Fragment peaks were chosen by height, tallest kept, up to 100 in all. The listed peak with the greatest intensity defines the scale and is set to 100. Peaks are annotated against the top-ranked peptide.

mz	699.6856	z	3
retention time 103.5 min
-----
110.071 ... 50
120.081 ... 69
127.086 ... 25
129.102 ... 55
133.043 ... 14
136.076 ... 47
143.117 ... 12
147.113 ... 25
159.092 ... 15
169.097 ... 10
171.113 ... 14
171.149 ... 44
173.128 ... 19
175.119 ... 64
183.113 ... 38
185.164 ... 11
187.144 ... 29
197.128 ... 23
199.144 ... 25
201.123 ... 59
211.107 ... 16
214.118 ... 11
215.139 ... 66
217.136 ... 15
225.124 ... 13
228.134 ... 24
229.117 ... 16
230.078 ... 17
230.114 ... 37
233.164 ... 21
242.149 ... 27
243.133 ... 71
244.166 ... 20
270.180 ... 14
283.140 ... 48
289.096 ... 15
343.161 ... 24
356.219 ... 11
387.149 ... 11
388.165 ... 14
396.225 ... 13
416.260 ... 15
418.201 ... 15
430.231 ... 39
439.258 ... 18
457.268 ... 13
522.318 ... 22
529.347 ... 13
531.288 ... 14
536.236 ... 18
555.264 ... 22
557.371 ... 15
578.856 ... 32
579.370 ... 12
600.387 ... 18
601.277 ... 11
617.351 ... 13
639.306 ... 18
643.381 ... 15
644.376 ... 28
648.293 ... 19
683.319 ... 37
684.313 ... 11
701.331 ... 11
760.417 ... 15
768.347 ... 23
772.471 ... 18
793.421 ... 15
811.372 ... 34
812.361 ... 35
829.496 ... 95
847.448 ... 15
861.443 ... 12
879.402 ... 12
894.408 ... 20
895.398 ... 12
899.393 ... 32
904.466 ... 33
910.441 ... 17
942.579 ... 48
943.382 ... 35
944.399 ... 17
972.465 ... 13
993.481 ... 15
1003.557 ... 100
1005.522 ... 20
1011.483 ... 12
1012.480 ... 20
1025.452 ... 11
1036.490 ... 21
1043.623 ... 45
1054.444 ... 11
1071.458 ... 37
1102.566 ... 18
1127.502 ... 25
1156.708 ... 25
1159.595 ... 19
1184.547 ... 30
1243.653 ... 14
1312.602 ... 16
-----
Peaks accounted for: y1 +R = 175.119, y3 +LQ = 416.260, y4 +L = 529.347, y5 +A = 600.387, y6 +C(+57.02) = 760.417, y7 +S = 847.448, y8 +G = 904.466, y9 +T = 1005.522, y10 +P = 1102.566, y11 +G = 1159.595, b2 +VV = 199.144, b3 +A = 270.180, a2 = 171.149, imm(F) = 120.081, imm(C(cam)) = 133.043, imm(Y) = 136.076
Potential peptides:
#1 VVAAAFYSEGPTGSC(+57.02)ALLQR (confidence 0.99)
PTMs: carbamidomethylation on C15
Molecular formula: C92H145N25O29S
Calculated mass: 2096.0361 Da
Error: -0.5 ppm
Share of listed intensity explained: 18%
Bonds covered: 12 of 19
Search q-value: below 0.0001
Source protein: ATP-dependent RNA helicase DDX51 (Ddx51, Q6P9R1)
Precursor neutral mass: 2096.035 Da

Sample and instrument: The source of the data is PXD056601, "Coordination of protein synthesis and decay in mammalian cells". The sample analysed here came from Mus musculus. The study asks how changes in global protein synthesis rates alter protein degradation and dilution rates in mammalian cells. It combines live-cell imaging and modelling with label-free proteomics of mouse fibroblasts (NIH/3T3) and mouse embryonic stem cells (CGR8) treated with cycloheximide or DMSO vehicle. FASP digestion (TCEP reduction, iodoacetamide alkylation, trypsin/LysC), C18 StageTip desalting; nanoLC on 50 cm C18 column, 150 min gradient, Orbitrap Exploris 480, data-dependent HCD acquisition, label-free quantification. Enzyme: trypsin. The spectra come from Orbitrap Exploris 480, and fragmentation was by HCD.